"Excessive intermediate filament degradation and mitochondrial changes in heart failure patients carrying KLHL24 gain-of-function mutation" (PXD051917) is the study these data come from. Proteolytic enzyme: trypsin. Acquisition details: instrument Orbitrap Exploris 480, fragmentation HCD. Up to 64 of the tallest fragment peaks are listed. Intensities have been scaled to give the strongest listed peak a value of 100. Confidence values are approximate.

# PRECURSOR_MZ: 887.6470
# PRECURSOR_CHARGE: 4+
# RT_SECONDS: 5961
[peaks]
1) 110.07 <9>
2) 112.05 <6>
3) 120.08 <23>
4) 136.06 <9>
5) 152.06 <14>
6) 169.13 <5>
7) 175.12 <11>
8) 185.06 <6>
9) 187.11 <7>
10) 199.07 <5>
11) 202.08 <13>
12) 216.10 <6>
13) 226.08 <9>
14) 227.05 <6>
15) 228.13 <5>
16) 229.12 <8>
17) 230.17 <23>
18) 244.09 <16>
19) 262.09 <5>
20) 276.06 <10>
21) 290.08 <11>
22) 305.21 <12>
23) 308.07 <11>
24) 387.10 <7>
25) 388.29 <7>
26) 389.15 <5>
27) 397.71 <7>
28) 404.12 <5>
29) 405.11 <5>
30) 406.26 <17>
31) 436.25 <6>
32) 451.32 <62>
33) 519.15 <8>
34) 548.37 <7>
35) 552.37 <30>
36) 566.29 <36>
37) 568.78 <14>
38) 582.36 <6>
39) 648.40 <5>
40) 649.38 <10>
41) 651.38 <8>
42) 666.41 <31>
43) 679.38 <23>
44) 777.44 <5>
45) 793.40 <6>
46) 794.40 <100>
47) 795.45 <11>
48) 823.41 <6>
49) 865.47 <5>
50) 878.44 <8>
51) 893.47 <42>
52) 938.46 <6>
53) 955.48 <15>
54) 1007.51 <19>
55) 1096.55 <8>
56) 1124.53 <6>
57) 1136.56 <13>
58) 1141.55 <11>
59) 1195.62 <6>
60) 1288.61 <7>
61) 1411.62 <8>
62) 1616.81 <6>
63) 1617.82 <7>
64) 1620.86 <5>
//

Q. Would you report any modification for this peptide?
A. Yes. Modification entry: a TMTpro tag on the N-terminus, carbamidomethylation on C2, carbamidomethylation on C8, carbamidomethylation on C15, oxidation on M16, carbamidomethylation on C20 and a TMTpro tag on K24.

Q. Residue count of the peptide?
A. Number of residues: 24.

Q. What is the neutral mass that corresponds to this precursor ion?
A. Multiplying (m/z − 1.00728) by 4 gives a neutral mass of 3546.559 Da.

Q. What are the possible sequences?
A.
1. [+304.2071]-TC[+57.0215]IDVNEC[+57.0215]DLNSNIC[+57.0215]M[+15.9949]FGEC[+57.0215]ENTK[+304.2071] - 99%

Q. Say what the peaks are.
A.
y(1): 451.32
y(2): 552.37
y(3): 666.41
y(4): 795.45
y(5): 955.48
y(7): 1141.55
y(8): 1288.61
b(1): 406.26
b(2): 566.29
b(3): 679.38
b(4): 794.40
b(5): 893.47
b(6): 1007.51
b(7): 1136.56
b(9): 1411.62
y(3)-18: 648.40
y(3)-17: 649.38
y(4)-18: 777.44
y(5)-17: 938.46
y(7)-17: 1124.53
a(3): 651.38
a(5): 865.47
int NS: 202.08
int NT: 216.10
int NE-18: 226.08
int LN: 228.13
int ID: 229.12
int NE: 244.09
int EC[+57.0215]-28: 262.09
int C[+57.0215]D: 276.06
int EC[+57.0215]: 290.08
int C[+57.0215]M[+15.9949]: 308.07
int EC[+57.0215]D-18: 387.10
int C[+57.0215]ID: 389.15
int NEC[+57.0215]: 404.12
int EC[+57.0215]D: 405.11
int NEC[+57.0215]D: 519.15
F immonium: 120.08
tag ion: 305.21

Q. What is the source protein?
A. Fibrillin-2 (FBN2, P35556), residues 1322 to 1345.

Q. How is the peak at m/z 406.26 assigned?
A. The m/z 406.26 peak is b(1), meaning the first residue (T), charge 1+.

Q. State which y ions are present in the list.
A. y1, y2, y3, y4, y5, y7 and y8.

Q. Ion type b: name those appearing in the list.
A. b1, b2, b3, b4, b5, b6, b7 and b9.